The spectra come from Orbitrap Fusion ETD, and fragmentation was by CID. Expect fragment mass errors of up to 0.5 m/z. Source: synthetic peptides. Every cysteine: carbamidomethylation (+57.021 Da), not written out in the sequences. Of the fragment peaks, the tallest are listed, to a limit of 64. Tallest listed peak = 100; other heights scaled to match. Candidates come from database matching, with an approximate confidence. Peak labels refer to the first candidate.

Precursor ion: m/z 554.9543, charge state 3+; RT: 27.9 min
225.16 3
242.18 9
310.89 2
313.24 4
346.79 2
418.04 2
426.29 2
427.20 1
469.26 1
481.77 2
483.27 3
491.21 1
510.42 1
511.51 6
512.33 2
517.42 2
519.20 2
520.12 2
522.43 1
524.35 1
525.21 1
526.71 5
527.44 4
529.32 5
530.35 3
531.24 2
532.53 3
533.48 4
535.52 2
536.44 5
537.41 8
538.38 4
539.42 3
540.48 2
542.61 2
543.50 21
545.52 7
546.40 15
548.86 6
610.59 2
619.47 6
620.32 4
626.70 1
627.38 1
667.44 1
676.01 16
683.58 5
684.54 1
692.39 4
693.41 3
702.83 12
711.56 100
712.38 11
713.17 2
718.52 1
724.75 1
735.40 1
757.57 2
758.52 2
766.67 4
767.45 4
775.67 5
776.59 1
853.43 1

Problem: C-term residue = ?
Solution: Arginine (R).

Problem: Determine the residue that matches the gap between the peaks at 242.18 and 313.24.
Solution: They sit 71.06 apart, and that matches alanine (A) (residue mass 71.04).

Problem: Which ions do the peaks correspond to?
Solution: 483.27 y4; 676.01 y11++; 711.56 y12++ +A; 775.67 y13++ +Q; 242.18 b2 +LQ; 313.24 b3 +A; 546.40 y9-H2O++; 225.16 b2-NH3; 537.41 b5-NH3; 702.83 y12-NH3++ or y12-H2O++; 538.38 b5-NH3 13C

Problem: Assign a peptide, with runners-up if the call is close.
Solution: LQALQFQVDHGNHR, 99%

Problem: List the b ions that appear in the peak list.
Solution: b2 and b3.

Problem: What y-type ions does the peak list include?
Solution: y4, y11, y12 and y13.